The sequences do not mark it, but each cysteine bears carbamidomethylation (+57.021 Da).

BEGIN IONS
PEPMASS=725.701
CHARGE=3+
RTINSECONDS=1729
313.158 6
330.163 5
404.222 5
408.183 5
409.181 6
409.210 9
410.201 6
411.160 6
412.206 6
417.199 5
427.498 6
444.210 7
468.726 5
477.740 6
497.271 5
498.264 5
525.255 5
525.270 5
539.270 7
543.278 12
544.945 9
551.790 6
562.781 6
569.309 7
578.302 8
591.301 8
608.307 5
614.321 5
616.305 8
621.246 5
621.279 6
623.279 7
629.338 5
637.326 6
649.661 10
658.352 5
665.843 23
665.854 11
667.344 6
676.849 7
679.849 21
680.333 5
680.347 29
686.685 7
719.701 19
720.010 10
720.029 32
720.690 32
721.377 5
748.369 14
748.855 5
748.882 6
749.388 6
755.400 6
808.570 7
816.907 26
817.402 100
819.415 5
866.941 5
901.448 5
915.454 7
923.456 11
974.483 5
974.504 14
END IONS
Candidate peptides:
- EVTNVHGSGIGLGHPVGCTGAR (confidence 0.90)
Mods: only the fixed ones; Monoisotopic mass: 2174.0651 Da; Cleavages seen: 11 of 21; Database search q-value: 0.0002; Protein: 3-ketoacyl-CoA thiolase (NEF87_001581, A0ABY6HP46); Residues: 421-442
Interpreted peaks: 817.402: y(8), 720.029: precursor-NH3^3+, 680.347: b(14)^2+ 13C, 816.907: y(17)^2+, 679.849: b(14)^2+, 719.701: precursor-H2O^3+, 748.369: y(16)^2+, 543.278: b(5), 923.456: y(19)^2+, 649.661: y(20)^3+, 409.210: y(8)^2+, 591.301: y(12)^2+, 444.210: b(4), 667.344: y(14)-H2O^2+, 621.279: y(6), 477.740: y(9)^2+, 562.781: y(11)^2+, 680.333: b(6), 468.726: y(9)-H2O^2+, 404.222: y(4), 330.163: b(3), 525.270: b(5)-H2O

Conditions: In terms of species, the sample is from Candidatus Lokiarchaeum ossiferum. Conditions of this sample: material: formaldehyde-crosslinked cell lysate; treatment: anti-Lokiactin antibody pull-down; extract: immunoprecipitation, on-bead digest. Enzyme used for proteolysis: trypsin. Instrument | timsTOF HT.